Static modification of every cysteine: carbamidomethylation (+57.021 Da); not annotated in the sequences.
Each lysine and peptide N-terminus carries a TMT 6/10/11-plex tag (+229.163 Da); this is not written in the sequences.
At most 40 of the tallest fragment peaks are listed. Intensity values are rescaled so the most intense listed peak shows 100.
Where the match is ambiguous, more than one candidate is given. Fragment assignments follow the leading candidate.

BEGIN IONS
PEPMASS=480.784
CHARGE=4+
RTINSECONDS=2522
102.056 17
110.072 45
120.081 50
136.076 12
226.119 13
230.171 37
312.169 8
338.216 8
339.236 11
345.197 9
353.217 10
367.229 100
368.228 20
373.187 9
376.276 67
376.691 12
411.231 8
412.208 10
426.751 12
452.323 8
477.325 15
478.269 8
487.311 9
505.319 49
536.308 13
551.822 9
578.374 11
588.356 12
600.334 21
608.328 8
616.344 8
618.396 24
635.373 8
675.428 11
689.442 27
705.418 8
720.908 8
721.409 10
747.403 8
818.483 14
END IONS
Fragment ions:
ion	m/z
y1	376.276
y2	505.319
y4	689.442
y5	818.483
y10^2+	720.908
b1	367.229
b4	705.418
b4^2+	353.217
b5^2+	426.751
b7^2+	551.822
b8^2+	616.344
b8^3+	411.231
y2-H2O	487.311
a1	339.236
a2	452.323
internal-PQ	226.119
internal-PQF	373.187
immonium E	102.056
immonium H	110.072
immonium F	120.081
cleaved tag	230.171
y10^2+ M+1	721.409
Proposed peptides:
1) HIPQFLHEALEK (firm)
Elemental formula: C84[13C]8H144N20[15N]2O22
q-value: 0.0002
Protein match: General transcription factor IIIC subunit 4 (Gtf3c4, A0A8I6AGY8)
Protein positions: 548-559
Neutral mass: 1919.107 Da
Residues the ladder does not order: P3-Q4, L6-H7, A9-L10

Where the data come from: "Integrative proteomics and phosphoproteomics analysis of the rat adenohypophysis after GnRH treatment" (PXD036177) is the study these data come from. Taxon: Rattus norvegicus. Sample conditions: material: adenohypophysis; multiplexed conditions: negative control and GnRH (gonadorelin) treated. Proteolysis was carried out with trypsin. Instrument = Q Exactive HF; fragmentation = HCD.